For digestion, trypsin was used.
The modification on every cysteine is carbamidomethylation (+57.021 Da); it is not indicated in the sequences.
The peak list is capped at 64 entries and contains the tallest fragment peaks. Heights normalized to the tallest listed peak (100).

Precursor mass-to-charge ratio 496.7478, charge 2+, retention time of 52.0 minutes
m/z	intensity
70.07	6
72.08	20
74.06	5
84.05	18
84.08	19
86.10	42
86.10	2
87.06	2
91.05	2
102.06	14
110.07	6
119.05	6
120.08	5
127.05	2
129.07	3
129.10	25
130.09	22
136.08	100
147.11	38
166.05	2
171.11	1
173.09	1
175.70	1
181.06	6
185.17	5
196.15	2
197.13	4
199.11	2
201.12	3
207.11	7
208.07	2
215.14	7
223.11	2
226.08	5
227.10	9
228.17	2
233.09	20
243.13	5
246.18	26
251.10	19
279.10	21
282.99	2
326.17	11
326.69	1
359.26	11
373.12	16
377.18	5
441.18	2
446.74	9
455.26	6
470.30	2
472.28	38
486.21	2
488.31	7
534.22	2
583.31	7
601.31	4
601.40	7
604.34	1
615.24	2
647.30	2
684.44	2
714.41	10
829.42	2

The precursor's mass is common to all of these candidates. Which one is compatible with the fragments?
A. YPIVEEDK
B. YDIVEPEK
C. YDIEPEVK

The answer is C.

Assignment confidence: highly likely
Fragment matches: 136.08 -> imm(Y); 86.10 -> imm(L/I); 472.28 -> y4; 147.11 -> y1; 246.18 -> y2; 129.10 -> y1-H2O; 130.09 -> y1-NH3; 279.10 -> b2; 72.08 -> imm(V); 84.08 -> imm(K-NH3); 251.10 -> a2; 84.05 -> imm(E-H2O); 102.06 -> imm(E); 326.17 -> internal PEV; 714.41 -> y6; 227.10 -> internal EP; 215.14 -> internal IE-CO; 583.31 -> y5-H2O; 70.07 -> imm(P); 243.13 -> internal IE; 601.31 -> y5; 829.42 -> y7; 228.17 -> y2-H2O; 199.11 -> internal EP-CO